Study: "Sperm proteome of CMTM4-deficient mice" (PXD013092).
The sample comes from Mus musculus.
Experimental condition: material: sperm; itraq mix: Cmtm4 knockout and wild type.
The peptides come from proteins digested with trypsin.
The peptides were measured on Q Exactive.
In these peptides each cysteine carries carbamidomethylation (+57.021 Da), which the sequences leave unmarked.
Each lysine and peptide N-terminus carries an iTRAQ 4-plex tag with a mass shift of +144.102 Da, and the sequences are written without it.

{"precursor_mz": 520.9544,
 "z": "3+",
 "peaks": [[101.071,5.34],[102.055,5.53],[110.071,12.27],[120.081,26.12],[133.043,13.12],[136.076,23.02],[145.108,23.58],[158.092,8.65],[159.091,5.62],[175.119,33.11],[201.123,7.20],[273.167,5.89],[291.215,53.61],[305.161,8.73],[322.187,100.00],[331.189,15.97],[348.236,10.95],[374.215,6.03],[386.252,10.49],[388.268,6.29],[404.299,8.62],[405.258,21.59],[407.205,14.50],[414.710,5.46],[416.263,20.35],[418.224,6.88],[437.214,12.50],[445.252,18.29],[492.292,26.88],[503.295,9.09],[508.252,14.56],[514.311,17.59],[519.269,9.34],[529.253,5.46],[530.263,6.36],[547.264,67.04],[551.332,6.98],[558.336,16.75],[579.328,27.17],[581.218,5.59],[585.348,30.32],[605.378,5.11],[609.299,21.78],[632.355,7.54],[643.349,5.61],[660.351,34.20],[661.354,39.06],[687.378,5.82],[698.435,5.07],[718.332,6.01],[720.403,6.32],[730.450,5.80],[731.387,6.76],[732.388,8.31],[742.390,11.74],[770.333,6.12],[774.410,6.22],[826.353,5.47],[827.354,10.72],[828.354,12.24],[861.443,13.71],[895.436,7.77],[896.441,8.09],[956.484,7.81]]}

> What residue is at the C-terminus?
It is lysine (K).

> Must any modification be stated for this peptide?
Negative.

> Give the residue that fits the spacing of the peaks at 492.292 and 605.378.
That is a gap of 113.086, so it matches leucine or isoleucine (L/I) (residue mass 113.084).

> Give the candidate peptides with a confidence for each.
{"SALYYVDLSGGK": "almost certain"}

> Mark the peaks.
136.076 immonium Y, 145.108 cleaved tag, 291.215 y1, 348.236 y2, 388.268 a3, 405.258 y3, 416.263 b3, 492.292 y4, 551.332 a4, 579.328 b4, 605.378 y5, 720.403 y6, 742.390 b5, 956.484 b7

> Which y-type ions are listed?
y1, y2, y3, y4, y5 and y6.

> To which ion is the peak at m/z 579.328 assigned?
m/z 579.328 corresponds to b4, i.e. the first 4 residues (SALY), charge 1+.

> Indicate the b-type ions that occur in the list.
b3, b4, b5 and b7.